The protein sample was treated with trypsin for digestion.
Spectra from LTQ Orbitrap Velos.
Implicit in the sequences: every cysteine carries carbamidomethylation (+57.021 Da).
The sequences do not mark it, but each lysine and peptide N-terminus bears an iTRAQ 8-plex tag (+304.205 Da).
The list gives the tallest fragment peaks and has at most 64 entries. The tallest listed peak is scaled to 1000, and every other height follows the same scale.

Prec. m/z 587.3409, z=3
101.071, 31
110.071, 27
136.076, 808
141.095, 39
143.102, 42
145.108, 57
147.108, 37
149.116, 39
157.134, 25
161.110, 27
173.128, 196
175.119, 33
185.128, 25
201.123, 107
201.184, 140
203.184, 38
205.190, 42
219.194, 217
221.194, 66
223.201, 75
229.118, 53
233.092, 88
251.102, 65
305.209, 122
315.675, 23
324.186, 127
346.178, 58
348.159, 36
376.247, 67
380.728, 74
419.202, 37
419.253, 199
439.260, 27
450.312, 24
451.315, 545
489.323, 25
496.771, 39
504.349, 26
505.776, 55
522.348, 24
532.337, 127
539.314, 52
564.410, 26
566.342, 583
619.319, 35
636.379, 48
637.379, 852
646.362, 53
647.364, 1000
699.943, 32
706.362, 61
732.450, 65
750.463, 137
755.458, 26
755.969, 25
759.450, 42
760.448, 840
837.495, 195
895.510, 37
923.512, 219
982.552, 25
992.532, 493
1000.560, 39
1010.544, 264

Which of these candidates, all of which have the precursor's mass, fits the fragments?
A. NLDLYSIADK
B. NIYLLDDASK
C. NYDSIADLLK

A fits best. Number of matched b and y ions: 12 for A, 3 for B and 4 for C.

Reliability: confident
Marked peaks: {"imm. Y": 136.076, "internal-IA-CO": 157.134, "internal-SI-CO": 173.128, "internal-IA": 185.128, "internal-SI": 201.123, "internal-LD": 229.118, "internal-YS-H2O": 233.092, "internal-YS": 251.102, "cleaved tag": 305.209, "b1": 419.253, "y1": 451.315, "b2": 532.337, "y2": 566.342, "y3": 637.379, "b3": 647.364, "y4-H2O": 732.450, "y4": 750.463, "b4": 760.448, "y5": 837.495, "a5": 895.510, "b5": 923.512, "y6-H2O": 982.552, "b6-H2O": 992.532, "y6": 1000.560, "b6": 1010.544}